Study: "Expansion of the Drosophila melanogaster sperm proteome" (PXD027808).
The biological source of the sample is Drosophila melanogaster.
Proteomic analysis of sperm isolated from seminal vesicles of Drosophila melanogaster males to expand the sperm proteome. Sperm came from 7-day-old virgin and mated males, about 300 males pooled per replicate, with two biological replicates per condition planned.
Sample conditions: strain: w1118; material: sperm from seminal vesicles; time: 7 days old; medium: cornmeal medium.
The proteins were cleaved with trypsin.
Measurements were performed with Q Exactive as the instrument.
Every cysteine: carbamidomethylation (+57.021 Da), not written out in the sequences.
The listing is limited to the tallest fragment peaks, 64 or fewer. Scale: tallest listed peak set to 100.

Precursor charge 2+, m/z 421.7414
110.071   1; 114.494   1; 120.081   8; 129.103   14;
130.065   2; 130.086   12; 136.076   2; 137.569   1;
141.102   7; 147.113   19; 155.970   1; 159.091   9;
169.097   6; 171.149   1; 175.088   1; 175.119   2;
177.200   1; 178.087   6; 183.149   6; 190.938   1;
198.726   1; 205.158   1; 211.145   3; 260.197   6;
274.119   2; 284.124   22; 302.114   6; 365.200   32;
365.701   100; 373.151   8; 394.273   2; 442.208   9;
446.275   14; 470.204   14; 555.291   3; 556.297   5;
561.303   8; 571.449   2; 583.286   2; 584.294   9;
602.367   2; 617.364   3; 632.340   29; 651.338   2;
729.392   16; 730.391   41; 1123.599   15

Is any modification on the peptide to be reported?
No, none.

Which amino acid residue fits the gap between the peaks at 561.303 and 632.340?
Between the peaks lies a gap of 71.037, matching alanine (A), for which the residue mass is 71.037.

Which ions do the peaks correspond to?
129.10 (y1-H2O+), 130.09 (y1-NH3+), 147.11 (y1+), 159.09 (W immonium), 183.15 (a2+), 211.15 (b2+), 260.20 (y2+), 284.12 (internal-PAD), 365.20 (y6++), 373.15 (internal-ADW), 446.28 (y3+), 470.20 (internal-PADW), 555.29 (a5+), 561.30 (y4+), 583.29 (b5+), 632.34 (y5+), 729.39 (y6+)

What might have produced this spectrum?
LPADWLK
P(correct): 0.99
Next best: n/a

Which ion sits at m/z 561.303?
m/z 561.303 is identified as y4+, representing the last 4 residues (DWLK), charge 1+.